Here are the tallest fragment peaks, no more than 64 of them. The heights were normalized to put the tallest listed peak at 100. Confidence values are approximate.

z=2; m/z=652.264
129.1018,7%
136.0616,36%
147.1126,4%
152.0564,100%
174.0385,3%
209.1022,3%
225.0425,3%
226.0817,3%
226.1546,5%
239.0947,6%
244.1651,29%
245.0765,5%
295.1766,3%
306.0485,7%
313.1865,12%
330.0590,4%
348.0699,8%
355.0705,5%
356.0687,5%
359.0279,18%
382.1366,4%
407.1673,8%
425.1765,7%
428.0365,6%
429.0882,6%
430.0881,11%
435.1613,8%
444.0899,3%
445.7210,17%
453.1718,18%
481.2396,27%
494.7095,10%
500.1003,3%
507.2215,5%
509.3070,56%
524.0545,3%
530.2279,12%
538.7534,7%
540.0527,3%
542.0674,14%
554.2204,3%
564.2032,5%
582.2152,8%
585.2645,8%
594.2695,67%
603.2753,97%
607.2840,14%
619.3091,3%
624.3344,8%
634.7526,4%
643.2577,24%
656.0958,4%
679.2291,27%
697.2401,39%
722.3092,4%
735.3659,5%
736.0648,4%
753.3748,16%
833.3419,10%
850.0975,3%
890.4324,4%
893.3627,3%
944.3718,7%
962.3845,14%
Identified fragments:
  129.1018 y(1)-H2O
  147.1126 y(1)
  209.1022 int AH
  226.1546 y(2)-H2O
  244.1651 y(2)
  245.0765 b(2)
  313.1865 y(3)-H3PO4
  382.1366 int HED
  425.1765 a(4)
  435.1613 b(4)-H2O
  445.7210 y(8)-H3PO4²⁺
  453.1718 b(4)
  481.2396 y(9)-H3PO4²⁺
  494.7095 y(8)²⁺
  509.3070 y(5)-H3PO4
  530.2279 y(9)²⁺
  538.7534 y(10)-H3PO4²⁺
  554.2204 a(5)
  564.2032 b(5)-H2O
  582.2152 b(5)
  603.2753 precursor-H3PO4²⁺
  607.2840 y(5)
  624.3344 y(6)-H3PO4
  643.2577 precursor-H2O²⁺
  679.2291 b(6)-H2O
  697.2401 b(6)
  722.3092 y(6)
  753.3748 y(7)-H3PO4
  833.3419 y(7)-H2O
  890.4324 y(8)-H3PO4
  893.3627 b(8)
  962.3845 b(9)-H3PO4
Suggested sequence: EDAHEDPVS(ph)PK
Confidence: very high
Molecular formula: C51H79N14O24P | Calculated monoisotopic mass: 1302.5129 Da | Bond coverage: 8 of 10 | Neutral mass: 1302.513 Da | Residues the ladder does not order: E1-D2, P7-V8

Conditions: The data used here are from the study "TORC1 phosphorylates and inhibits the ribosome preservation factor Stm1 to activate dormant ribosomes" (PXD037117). Species in the dataset: Saccharomyces cerevisiae and Homo sapiens. Recorded for this sample: extract: phosphopeptides (Fe(III)-IMAC enrichment). Note that the instrument was Orbitrap Fusion Lumos.